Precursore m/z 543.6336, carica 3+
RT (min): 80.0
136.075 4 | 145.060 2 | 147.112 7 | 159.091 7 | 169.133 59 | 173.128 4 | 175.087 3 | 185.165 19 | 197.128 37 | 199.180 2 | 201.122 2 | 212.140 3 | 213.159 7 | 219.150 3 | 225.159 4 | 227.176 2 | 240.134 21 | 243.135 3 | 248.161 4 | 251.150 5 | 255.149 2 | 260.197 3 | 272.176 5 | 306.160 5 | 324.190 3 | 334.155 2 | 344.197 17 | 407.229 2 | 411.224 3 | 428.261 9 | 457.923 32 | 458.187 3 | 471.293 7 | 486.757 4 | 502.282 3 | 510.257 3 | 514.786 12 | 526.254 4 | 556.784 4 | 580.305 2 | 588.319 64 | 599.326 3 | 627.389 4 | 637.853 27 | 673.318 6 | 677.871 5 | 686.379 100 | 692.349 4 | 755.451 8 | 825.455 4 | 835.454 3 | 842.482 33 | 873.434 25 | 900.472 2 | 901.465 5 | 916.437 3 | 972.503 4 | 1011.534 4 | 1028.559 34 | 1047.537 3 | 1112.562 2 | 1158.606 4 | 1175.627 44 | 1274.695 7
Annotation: 145.060 b2+, 147.112 y1+, 159.091 immonium W, 169.133 internal PV-CO, 173.128 internal SI-CO, 197.128 internal PV, 201.122 internal SI, 240.134 b3-H2O+, 260.197 y2+, 306.160 internal FW-CO, 334.155 internal FW, 344.197 internal PVF, 457.923 y11+++, 471.293 y4+, 514.786 y8++, 588.319 y9++, 627.389 y5+, 637.853 y10++, 677.871 y11-NH3++, 686.379 y11++, 755.451 y6+, 825.455 y7-NH3+, 842.482 y7+, 1011.534 y8-NH3+, 1028.559 y8+, 1158.606 b10+, 1175.627 y9+, 1274.695 y10+
Shortlist: {"GSIPVFWSQRPNLK": "firm, 99%"}
Chemical formula: C76H117N21O19; Calculated mass: 1627.8835 Da; Error: -2.8 ppm; Backbone bonds with an ion: 11 of 13; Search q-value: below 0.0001
Looks chimeric with: LVSLYFDTK, charge 2, m/z 543.30; its peaks: 213.159 b2+, 248.161 y2+, 510.257 y4+, 673.318 y5+, 873.434 y7+, 972.503 y8+

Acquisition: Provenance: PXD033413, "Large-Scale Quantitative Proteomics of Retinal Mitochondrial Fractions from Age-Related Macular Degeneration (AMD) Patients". Derived from Homo sapiens. Experimental condition: material: retinal pigment epithelium, organelle-enriched fraction; clinical group: early AMD (Minnesota Grading System stage 2). Proteins were cut into peptides with trypsin. Instrument: Orbitrap Fusion Lumos.